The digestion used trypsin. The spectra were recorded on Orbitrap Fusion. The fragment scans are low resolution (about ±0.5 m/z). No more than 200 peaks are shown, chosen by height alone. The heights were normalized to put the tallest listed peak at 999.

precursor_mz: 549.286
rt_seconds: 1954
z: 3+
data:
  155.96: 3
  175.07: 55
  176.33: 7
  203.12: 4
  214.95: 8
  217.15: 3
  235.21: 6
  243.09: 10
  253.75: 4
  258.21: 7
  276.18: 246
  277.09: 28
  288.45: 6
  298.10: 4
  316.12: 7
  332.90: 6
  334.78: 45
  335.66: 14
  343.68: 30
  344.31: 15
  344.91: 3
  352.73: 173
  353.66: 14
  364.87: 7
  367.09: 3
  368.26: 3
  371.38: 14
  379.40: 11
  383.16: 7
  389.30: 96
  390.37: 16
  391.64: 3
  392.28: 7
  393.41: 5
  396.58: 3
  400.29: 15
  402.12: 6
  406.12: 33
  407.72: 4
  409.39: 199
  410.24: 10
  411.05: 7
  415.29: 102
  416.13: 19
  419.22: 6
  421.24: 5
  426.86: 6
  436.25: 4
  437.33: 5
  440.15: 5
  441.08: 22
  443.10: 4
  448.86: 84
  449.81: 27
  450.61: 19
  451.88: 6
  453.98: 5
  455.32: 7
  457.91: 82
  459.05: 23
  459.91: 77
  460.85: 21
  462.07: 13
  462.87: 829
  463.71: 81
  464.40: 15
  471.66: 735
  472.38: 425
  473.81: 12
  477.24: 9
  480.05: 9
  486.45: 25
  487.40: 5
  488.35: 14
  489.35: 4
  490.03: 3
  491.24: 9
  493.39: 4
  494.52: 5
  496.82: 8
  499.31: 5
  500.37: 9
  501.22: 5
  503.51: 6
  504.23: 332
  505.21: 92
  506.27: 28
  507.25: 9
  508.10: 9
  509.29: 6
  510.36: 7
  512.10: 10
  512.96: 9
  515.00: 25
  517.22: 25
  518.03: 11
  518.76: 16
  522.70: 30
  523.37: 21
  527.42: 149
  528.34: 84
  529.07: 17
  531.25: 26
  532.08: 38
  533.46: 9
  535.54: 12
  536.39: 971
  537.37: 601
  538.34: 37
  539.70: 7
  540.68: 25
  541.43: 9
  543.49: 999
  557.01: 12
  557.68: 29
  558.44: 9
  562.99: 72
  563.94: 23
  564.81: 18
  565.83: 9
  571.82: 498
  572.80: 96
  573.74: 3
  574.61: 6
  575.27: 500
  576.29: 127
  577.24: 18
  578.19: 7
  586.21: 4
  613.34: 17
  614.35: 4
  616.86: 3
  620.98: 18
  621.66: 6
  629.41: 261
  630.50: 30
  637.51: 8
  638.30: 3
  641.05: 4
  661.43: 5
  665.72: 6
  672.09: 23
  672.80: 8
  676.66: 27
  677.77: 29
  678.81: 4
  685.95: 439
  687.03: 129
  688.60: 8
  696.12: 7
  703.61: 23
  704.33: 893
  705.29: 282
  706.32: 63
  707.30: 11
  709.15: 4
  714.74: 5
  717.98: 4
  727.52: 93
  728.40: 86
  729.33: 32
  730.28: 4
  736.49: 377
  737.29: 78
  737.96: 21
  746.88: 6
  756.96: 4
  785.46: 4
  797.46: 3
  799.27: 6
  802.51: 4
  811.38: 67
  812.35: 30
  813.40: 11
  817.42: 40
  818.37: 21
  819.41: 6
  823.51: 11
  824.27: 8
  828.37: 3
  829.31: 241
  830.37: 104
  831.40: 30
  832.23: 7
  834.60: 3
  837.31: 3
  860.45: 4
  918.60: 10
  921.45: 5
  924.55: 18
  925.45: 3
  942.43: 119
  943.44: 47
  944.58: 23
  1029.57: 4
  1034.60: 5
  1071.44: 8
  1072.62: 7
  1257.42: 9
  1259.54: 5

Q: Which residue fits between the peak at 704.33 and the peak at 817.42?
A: The spacing comes out at 113.09. That corresponds to leucine or isoleucine (L/I), residue mass 113.08.

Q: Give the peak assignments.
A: 175.07 y1; 276.18 y2; 352.73 y6²⁺; 389.30 y3; 390.37 y3 13C; 406.12 b7-H2O²⁺; 409.39 y7²⁺; 415.29 b7²⁺; 459.91 y8²⁺; 462.87 b8-H2O²⁺; 471.66 b8²⁺; 504.23 y4; 505.21 y4 13C; 517.22 y9²⁺; 527.42 b9-H2O²⁺; 536.39 b9²⁺; 543.49 parent-H2O³⁺; 571.82 b10²⁺; 575.27 y5; 576.29 y5 13C; 629.41 b11²⁺; 685.95 b12²⁺; 704.33 y6; 705.29 y6 13C; 727.52 b13-H2O²⁺; 736.49 b13²⁺; 811.38 b7-H2O; 817.42 y7; 818.37 y7 13C; 829.31 b7; 830.37 b7 13C; 942.43 b8; 943.44 b8 13C

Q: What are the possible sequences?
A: RIDDLDTIEADLTR
Confidence in the match: high, 99%
Also possible: none found

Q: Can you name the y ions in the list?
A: y1, y2, y3, y4, y5, y6, y7, y8 and y9.

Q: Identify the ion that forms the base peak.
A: Ion: parent-H2O³⁺. m/z: 543.49. Corresponds to the whole peptide after loss of water.

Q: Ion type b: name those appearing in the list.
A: b7, b8, b9, b10, b11, b12 and b13.